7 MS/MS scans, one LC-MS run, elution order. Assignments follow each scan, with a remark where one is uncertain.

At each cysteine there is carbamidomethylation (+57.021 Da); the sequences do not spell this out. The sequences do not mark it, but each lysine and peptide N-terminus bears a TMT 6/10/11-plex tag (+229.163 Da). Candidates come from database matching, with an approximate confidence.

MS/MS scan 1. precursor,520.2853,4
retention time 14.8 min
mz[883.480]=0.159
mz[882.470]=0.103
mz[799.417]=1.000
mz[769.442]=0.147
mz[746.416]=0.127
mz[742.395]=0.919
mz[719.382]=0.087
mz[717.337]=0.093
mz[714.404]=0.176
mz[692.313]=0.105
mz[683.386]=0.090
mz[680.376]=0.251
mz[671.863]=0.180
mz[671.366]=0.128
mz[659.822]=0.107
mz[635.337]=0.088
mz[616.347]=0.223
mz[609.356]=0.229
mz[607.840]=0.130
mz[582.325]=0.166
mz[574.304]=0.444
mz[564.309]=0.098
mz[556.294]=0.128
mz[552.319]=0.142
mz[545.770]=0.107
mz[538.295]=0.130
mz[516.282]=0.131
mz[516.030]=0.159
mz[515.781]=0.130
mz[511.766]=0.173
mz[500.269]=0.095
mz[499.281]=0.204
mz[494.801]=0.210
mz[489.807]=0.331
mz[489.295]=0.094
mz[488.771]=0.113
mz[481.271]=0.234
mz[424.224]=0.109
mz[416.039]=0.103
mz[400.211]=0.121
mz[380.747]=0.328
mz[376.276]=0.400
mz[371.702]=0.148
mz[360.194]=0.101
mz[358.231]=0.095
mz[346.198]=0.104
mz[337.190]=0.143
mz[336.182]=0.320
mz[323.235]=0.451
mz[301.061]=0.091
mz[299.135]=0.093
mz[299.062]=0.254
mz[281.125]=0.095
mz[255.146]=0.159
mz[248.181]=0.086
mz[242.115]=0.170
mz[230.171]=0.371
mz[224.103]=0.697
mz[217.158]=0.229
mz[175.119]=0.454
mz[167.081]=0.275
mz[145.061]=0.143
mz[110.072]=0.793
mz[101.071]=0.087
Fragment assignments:
mz,ion
101.071,imm Q
110.072,imm H
175.119,y(1)
230.171,whole tag
323.235,y(3)^2+
360.194,b(4)^2+
380.747,y(4)^2+
424.224,b(5)^2+
481.271,b(2)
494.801,y(6)^2+
515.781,p-H2O^4+
516.030,p-NH3^4+
516.282,p-NH3^4+ M+1
545.770,b(7)^2+
552.319,y(7)^2+
564.309,b(3)-H2O
582.325,b(3)
607.840,y(8)-NH3^2+
616.347,y(8)^2+
635.337,b(12)^3+
659.822,b(9)^2+
671.366,y(9)-H2O^2+
671.863,y(9)-NH3^2+
680.376,y(9)^2+
717.337,b(10)^2+
719.382,b(4)
Best candidate: NHTHQQDIDDLKR
Confidence in the match: possible
Lower-ranked matches: NHTHQQDLDDLKR [possible]
I/L variants: identical fragment masses.

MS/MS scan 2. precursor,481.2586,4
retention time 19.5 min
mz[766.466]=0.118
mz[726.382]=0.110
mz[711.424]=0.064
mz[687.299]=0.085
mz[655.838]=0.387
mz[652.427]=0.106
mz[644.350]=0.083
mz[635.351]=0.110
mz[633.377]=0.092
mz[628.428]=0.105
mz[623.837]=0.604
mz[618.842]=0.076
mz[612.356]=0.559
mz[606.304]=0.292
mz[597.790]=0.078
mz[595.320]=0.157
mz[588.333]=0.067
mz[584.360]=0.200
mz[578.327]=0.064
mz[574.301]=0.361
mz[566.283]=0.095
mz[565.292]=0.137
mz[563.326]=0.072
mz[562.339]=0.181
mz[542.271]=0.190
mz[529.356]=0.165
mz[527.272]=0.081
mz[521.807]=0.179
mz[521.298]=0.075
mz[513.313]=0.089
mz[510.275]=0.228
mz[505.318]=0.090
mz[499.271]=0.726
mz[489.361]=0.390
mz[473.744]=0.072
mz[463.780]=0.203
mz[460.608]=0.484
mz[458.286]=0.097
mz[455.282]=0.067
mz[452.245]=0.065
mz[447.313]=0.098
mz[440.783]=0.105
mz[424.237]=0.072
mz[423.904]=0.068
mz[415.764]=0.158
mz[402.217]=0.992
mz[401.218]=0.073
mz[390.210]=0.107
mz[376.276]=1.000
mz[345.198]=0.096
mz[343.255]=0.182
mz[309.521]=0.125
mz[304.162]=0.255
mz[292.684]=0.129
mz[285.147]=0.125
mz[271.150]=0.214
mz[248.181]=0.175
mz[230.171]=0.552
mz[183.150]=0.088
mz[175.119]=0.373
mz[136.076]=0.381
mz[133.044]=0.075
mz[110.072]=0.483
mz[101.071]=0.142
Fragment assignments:
mz,ion
101.071,imm Q
110.072,imm H
175.119,y(1)
230.171,whole tag
304.162,y(2)
402.217,b(2)
473.744,y(7)^2+
499.271,b(3)
510.275,y(8)-CH4SO^2+
521.298,int(VQHR)
542.271,y(8)^2+
574.301,y(9)-CH4SO^2+
584.360,a(4)
597.790,y(9)-NH3^2+
606.304,y(9)^2+
612.356,b(4)
623.837,y(10)-CH4SO^2+
655.838,y(10)^2+
711.424,b(5)
726.382,y(6)-CH4SO
Best candidate: GDPIVQHRPM(+15.99)LEER
Confidence in the match: confident

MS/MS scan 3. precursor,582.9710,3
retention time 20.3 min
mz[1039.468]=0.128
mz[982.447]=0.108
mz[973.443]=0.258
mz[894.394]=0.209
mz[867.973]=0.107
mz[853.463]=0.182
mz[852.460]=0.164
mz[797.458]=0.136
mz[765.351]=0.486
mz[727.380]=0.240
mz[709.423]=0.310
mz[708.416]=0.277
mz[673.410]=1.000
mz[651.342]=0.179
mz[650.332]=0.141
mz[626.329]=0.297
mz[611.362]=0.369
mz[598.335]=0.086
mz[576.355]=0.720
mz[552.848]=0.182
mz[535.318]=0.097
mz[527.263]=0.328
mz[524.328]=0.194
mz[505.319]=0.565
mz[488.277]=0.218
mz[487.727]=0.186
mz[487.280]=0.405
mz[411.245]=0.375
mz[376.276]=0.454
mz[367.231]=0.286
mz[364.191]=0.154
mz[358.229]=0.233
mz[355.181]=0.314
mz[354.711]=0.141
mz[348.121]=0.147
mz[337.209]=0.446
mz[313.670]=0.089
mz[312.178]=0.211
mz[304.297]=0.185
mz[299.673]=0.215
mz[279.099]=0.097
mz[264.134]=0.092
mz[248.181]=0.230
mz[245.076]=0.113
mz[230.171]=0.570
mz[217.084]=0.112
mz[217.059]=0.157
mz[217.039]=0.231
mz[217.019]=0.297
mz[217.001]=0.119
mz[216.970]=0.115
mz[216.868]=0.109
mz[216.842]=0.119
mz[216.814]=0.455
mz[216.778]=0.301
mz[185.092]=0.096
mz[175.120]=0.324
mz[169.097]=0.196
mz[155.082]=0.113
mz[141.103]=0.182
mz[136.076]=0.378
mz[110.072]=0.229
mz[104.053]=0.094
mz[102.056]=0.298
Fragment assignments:
mz,ion
102.056,imm E
104.053,imm M
110.072,imm H
230.171,whole tag
264.134,b(2)^2+
313.670,b(3)^2+
337.209,y(4)^2+
348.121,int(TMD)
355.181,b(4)-H2O^2+
364.191,b(4)^2+
367.231,b(1)
376.276,y(1)
505.319,y(2)
527.263,b(2)
576.355,y(3)
598.335,a(3)
626.329,b(3)
673.410,y(4)
727.380,b(4)
973.443,b(6)
Best candidate: HCVTMDTPAEK
Confidence in the match: confident
Looks chimeric with: QEYDESGPSIVHR [z=3] - y(1) 175.120, y(2) 312.178, y(3) 411.245, y(4) 524.328, y(5) 611.362, b(3) 650.332, y(6) 708.416

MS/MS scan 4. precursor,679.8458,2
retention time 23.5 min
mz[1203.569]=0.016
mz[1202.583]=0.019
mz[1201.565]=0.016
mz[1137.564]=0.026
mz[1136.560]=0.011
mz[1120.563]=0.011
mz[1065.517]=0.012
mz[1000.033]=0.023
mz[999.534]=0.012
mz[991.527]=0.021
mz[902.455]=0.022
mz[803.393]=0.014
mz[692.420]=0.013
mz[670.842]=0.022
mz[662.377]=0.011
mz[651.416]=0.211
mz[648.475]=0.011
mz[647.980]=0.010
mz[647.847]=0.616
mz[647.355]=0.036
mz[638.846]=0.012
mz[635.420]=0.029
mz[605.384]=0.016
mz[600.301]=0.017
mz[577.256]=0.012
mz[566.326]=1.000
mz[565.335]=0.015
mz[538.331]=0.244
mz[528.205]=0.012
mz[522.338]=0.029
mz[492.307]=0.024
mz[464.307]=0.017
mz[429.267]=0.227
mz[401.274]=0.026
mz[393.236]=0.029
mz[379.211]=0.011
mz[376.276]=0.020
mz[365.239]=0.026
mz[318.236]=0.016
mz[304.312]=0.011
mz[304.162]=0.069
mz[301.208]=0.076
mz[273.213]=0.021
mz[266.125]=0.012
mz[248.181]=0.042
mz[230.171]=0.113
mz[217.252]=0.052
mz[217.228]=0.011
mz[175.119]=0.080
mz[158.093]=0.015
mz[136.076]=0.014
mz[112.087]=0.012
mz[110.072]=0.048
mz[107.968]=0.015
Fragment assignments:
mz,ion
112.087,imm R-NH3
136.076,imm Y
158.093,y(1)-NH3
175.119,y(1)
230.171,whole tag
304.162,y(2)
365.239,a(1)
393.236,b(1)
464.307,a(2)
492.307,b(2)
605.384,b(3)
647.847,p-CH4SO^2+
670.842,p-H2O^2+
692.420,b(4)
803.393,y(7)-CH4SO
902.455,y(8)-CH4SO
991.527,b(7)-CH4SO
Best candidate: YVLSM(+15.99)SEER
Confidence in the match: probable

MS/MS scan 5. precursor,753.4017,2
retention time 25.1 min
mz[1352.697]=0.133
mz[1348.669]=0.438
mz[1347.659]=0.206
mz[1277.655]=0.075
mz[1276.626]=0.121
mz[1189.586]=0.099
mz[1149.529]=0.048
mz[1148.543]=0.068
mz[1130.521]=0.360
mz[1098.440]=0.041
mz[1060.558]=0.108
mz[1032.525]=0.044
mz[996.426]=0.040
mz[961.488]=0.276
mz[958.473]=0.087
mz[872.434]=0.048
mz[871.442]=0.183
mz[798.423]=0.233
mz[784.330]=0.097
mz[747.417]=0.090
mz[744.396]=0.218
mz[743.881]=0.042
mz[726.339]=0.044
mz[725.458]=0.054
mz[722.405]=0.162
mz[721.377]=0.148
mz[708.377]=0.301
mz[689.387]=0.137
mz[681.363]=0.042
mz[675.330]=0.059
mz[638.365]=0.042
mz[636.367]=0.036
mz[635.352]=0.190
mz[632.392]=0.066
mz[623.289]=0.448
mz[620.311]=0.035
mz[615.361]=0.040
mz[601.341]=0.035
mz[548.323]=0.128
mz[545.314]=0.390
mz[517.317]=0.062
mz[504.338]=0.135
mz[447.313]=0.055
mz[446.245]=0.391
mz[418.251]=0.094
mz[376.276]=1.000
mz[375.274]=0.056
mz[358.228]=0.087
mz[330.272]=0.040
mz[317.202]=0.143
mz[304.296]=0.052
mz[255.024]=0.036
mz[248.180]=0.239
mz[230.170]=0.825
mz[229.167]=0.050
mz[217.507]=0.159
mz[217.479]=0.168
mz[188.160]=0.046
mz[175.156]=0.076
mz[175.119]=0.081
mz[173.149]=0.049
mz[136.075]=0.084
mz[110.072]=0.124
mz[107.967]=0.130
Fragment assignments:
mz,ion
136.075,imm Y
230.170,whole tag
317.202,b(1)
376.276,y(1)
418.251,a(2)
446.245,b(2)
517.317,a(3)
545.314,b(3)
548.323,y(3)
635.352,y(4)
708.377,b(4)
744.396,p-H2O^2+
798.423,y(5)
871.442,b(5)
958.473,b(6)
961.488,y(6)
1060.558,y(7)
1130.521,b(8)
1189.586,y(8)
Best candidate: SEVYYSGDK
Confidence in the match: confident

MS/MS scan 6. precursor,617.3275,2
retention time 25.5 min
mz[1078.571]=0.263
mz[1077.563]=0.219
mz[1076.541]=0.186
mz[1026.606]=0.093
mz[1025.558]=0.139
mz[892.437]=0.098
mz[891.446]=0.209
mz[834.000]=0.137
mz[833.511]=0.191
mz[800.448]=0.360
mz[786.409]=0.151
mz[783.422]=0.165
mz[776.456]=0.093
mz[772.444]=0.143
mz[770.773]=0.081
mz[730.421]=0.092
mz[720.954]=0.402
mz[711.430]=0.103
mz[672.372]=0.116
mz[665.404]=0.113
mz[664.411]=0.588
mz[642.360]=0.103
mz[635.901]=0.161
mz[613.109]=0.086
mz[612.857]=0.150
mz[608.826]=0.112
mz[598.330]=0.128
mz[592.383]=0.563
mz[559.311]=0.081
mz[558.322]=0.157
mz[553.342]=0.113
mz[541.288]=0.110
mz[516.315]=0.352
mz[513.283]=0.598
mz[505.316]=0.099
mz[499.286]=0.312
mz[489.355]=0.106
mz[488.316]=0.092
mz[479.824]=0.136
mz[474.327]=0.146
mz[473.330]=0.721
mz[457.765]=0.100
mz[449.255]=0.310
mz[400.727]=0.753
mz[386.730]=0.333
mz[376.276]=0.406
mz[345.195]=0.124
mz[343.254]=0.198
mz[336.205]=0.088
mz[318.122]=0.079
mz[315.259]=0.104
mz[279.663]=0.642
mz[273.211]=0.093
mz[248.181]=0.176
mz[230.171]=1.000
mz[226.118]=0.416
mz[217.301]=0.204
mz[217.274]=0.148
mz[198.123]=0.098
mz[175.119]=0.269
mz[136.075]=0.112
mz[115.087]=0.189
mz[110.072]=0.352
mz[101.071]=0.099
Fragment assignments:
mz,ion
175.119,y(1)
230.171,whole tag
318.122,y(2)-NH3
345.195,b(1)
672.372,b(4)
786.409,b(5)
Best candidate: DVVENICR
Confidence in the match: probable

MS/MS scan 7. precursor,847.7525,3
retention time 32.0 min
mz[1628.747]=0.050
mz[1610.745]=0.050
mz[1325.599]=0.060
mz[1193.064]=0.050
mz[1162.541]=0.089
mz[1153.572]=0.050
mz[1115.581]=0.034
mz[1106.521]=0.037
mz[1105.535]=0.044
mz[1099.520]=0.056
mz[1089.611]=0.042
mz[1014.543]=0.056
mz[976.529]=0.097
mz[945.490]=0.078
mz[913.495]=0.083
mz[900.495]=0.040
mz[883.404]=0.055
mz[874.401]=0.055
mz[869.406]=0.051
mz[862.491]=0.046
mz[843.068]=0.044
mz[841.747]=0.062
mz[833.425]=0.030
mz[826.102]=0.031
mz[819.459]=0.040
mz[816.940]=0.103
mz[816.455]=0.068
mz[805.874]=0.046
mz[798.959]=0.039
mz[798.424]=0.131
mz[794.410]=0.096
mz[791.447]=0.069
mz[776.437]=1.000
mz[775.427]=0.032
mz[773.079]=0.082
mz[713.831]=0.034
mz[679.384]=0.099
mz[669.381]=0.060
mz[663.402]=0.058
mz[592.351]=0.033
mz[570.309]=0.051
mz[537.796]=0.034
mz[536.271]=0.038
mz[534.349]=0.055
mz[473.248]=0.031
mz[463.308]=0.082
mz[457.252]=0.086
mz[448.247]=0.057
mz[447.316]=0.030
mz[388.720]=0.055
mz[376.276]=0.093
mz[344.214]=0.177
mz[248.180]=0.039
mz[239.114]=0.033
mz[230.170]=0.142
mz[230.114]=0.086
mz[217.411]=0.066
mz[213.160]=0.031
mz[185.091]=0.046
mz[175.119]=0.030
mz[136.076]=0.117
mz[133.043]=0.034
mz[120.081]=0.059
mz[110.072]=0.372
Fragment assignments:
mz,ion
110.072,imm H
120.081,imm F
133.043,imm C(cam)
136.076,imm Y
185.091,int(PS)
230.170,whole tag
239.114,int(TH)
344.214,b(1)
376.276,y(1)
388.720,y(5)^2+
448.247,y(6)-H2O^2+
457.252,y(6)^2+
463.308,y(2)
570.309,b(3)
592.351,y(3)
669.381,b(4)
679.384,y(4)
776.437,y(5)
798.424,b(5)
841.747,p-H2O^3+
874.401,b(13)-H2O^2+
883.404,b(13)^2+
913.495,y(6)
945.490,b(6)
1014.543,y(7)
1099.520,y(17)^2+
1115.581,y(8)
1162.541,b(8)
1325.599,b(9)
1610.745,b(12)-H2O
1628.747,b(12)
Best candidate: NPEVEFCGYTTTHPSESK
Confidence in the match: confident

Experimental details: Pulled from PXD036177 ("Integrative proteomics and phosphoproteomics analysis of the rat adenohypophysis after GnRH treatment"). The sample analysed here came from Rattus norvegicus. The protease here was trypsin. Instrument: Q Exactive HF (fragmentation by HCD).